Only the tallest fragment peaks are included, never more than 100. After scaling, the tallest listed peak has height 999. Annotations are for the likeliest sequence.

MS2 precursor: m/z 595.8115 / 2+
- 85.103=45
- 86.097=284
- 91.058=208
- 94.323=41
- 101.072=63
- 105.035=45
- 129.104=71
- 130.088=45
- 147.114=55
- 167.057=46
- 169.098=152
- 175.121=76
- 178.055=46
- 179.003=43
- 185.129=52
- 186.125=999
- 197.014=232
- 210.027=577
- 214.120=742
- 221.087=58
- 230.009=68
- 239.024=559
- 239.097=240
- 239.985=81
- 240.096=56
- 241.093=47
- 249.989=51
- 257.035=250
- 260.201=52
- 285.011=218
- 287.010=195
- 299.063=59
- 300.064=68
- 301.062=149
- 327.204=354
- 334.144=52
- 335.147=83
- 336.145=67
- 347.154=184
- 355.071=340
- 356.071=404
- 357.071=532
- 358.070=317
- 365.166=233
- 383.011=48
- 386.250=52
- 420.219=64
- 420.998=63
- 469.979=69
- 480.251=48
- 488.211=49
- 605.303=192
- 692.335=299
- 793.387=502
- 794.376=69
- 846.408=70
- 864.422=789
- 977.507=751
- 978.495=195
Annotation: L/I immonium 86.097; Q immonium 101.072; y1 175.121; internal-LA 185.129; a2 186.125; b2 214.120; b3 327.204; y4 420.219; y10-H2O^2 480.251; y6 605.303; y7 692.335; y8 793.387; y9-H2O 846.408; y9 864.422; y10 977.507
Likeliest peptide: NVLATSGQSTGR, confident
PTMs: none; Chemical formula: C47H83N17O19; Monoisotopic mass: 1189.6051 Da; Precursor mass error: +2.8 ppm; Cleavages seen: 7 of 11; Order not fixed by the main ion series: N1-V2, G7-Q8, S9-G11

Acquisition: Enzymatic digestion was performed using trypsin. Recorded on Q Exactive.